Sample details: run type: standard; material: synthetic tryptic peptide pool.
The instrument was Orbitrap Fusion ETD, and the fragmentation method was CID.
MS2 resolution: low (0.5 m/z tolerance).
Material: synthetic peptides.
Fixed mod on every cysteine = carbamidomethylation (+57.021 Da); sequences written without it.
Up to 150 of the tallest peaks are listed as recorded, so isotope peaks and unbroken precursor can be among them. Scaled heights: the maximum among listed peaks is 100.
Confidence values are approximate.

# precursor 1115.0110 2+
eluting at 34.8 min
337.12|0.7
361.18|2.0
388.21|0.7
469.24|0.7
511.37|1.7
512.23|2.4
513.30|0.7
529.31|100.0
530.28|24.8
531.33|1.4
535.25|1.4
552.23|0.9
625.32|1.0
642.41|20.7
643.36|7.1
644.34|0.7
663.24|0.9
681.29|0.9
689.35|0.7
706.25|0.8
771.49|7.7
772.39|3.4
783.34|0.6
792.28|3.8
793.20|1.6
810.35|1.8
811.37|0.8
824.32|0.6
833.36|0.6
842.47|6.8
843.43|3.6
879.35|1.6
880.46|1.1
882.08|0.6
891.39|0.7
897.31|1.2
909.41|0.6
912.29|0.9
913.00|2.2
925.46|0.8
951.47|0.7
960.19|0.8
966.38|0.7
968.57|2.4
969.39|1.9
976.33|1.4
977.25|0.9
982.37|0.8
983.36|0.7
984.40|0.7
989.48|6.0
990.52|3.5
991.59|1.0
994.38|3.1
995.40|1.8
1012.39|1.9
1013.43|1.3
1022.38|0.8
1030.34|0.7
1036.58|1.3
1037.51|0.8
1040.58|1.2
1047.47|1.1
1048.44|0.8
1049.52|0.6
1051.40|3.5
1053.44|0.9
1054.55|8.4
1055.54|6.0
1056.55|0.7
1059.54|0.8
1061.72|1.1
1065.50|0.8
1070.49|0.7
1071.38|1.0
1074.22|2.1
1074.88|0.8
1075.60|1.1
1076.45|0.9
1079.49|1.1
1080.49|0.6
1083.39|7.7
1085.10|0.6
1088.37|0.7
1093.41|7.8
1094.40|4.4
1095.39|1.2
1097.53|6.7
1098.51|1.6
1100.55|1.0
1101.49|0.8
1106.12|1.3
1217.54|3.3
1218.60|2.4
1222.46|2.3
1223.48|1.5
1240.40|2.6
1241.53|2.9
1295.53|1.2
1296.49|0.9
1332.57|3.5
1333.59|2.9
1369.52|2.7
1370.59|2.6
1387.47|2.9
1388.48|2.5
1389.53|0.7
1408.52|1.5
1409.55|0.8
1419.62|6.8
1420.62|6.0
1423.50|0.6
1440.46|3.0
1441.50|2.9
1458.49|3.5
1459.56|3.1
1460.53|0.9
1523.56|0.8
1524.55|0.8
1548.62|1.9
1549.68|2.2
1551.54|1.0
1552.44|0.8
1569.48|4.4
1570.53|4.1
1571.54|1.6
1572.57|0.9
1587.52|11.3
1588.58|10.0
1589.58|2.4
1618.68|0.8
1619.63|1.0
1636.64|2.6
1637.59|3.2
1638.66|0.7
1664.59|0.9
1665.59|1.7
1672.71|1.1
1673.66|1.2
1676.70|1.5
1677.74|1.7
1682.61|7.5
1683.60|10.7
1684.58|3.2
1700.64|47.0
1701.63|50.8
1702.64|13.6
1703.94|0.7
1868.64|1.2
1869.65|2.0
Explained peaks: 529.31 [y5]; 642.41 [y6 +I]; 771.49 [y7 +E]; 842.47 [y8 +A]; 989.48 [y9 +M[Oxidation]]; 1217.54 [y11 +VE]; 1332.57 [y12 +D]; 1419.62 [y13 +S]; 1240.40 [b10]; 1387.47 [b11 +M[Oxidation]]; 1458.49 [b12 +A]; 1587.52 [b13 +E]; 1700.64 [b14 +I]; 512.23 [y5-NH3]; 792.28 [b6-H2O]; 994.38 [b8-H2O]; 1093.41 [b9-H2O]; 1222.46 [b10-H2O]; 1369.52 [b11-H2O]; 1440.46 [b12-H2O]; 1682.61 [b14-H2O]; 1683.60 [b14-NH3]; 1083.39 [a9]; 513.30 [y5-NH3 iso1]; 530.28 [y5 iso1]; 643.36 [y6 iso1]; 772.39 [y7 iso1]; 843.43 [y8 iso1]; 990.52 [y9 iso1]; 1218.60 [y11 iso1]; 1333.59 [y12 iso1]; 1388.48 [b11 iso1]; 1420.62 [y13 iso1]; 1459.56 [b12 iso1]; 1588.58 [b13 iso1]; 1684.58 [b14-NH3 iso1]; 1701.63 [b14 iso1]
Top candidate: EYLM[Oxidation]QESDVEM[Oxidation]AEIPASVR
Match confidence: 99%
Elemental formula: C93H149N23O36S2
Explained intensity: 69%
Backbone bonds with an ion: 8 of 18
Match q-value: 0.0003
Neutral mass: 2228.007 Da